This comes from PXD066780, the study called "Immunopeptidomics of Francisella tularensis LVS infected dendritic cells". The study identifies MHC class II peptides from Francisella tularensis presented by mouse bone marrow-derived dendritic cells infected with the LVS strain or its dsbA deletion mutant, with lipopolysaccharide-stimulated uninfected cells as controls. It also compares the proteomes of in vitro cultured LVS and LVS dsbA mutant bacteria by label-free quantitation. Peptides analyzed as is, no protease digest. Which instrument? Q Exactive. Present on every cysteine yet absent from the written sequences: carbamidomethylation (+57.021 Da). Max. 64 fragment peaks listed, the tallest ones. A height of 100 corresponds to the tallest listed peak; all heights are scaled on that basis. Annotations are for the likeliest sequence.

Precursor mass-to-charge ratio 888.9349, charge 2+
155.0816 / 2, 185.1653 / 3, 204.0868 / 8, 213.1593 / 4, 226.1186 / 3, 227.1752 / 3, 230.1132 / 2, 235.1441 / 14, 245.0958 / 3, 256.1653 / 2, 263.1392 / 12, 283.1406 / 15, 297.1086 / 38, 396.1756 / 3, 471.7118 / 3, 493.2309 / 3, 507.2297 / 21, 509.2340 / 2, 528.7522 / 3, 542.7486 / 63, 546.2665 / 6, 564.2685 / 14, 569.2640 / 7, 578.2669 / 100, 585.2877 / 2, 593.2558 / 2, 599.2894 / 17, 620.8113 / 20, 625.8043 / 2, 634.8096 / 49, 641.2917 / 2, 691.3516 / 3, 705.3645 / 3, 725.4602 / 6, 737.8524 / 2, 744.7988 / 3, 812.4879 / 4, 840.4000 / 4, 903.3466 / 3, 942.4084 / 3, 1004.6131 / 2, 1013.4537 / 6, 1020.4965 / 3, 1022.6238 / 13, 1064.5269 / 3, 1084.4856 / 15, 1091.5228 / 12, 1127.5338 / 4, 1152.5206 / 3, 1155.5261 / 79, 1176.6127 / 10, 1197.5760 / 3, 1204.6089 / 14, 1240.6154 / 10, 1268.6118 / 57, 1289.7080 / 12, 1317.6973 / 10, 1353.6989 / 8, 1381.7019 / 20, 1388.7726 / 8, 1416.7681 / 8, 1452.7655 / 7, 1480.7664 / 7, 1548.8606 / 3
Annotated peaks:
m/z 578.2669: b11++
m/z 1155.5261: b11+
m/z 542.7486: b10++
m/z 1268.6118: b12+
m/z 634.8096: b12++
m/z 297.1086: y2+
m/z 507.2297: b9++
m/z 1381.7019: b13+
m/z 1084.4856: b10+
m/z 1204.6089: b12-CH4SO+
m/z 235.1441: internal VY-CO
m/z 263.1392: internal VY
m/z 1091.5228: b11-CH4SO+
m/z 1317.6973: b13-CH4SO+
m/z 1240.6154: a12+
m/z 1353.6989: a13+
m/z 1416.7681: b14-CH4SO+
m/z 1452.7655: a14+
m/z 1480.7664: b14+
m/z 569.2640: b11-H2O++
m/z 1013.4537: b9+
m/z 1127.5338: a11+
m/z 213.1593: internal IV
m/z 691.3516: b13++
m/z 396.1756: y3+
m/z 185.1653: internal IV-CO
m/z 471.7118: b8++
m/z 1020.4965: b10-CH4SO+
m/z 245.0958: internal PM[Oxidation]
m/z 942.4084: b8+
m/z 227.1752: internal II
m/z 230.1132: internal SAA
m/z 625.8043: b12-H2O++
m/z 256.1653: internal AAI
Call: APM[Oxidation]YYRGSAAAIIVYD
Posterior probability: 90%
Modified residues: oxidation on M3; Molecular formula: C81H121N19O24S; Monoisotopic mass: 1775.8553 Da; Matched intensity: 77%; From protein: Ras-related protein Rab-22A (Rab22a, P35285); Organism: Mus musculus; Stretches of unproven order: A1-S8, Y15-D16